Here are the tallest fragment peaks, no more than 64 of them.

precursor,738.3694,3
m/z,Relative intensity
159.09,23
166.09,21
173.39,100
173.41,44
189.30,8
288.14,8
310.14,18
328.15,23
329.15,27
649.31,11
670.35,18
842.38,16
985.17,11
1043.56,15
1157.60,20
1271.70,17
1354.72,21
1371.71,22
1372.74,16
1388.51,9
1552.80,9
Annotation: 166.09 y1+ +F; 329.15 y2+ +Y; 842.38 y6+; 670.35 b7+; 1043.56 b10+ +PYL; 1157.60 b11+ +N; 288.14 internal TW; 310.14 internal TPE-H2O; 328.15 internal TPE; 159.09 immonium W
Leading candidate: LGGVTQNPYLNLTPETWYF
Posterior probability: 0.90
Chemical formula: C105H149N23O30 | Precursor mass error: +1.0 ppm | Matched intensity: 41% | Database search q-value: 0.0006 | Protein match: Periplasmic oligopeptide-binding protein (oppA, A0A0D8FXN5) | Protein positions: 606-624 | Organism: Ferrimicrobium acidiphilum | Precursor neutral mass: 2212.086 Da

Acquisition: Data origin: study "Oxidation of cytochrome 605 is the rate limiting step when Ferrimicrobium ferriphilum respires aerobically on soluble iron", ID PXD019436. Species sampled: Ferrimicrobium acidiphilum DSM 19497. Experimental condition: run type: fraction series; strain: DSM 19497; material: cells; fraction: basic reverse phase fraction 03. Protease for the digest: trypsin. Tandem mass spectra were obtained on Orbitrap Fusion by means of HCD fragmentation.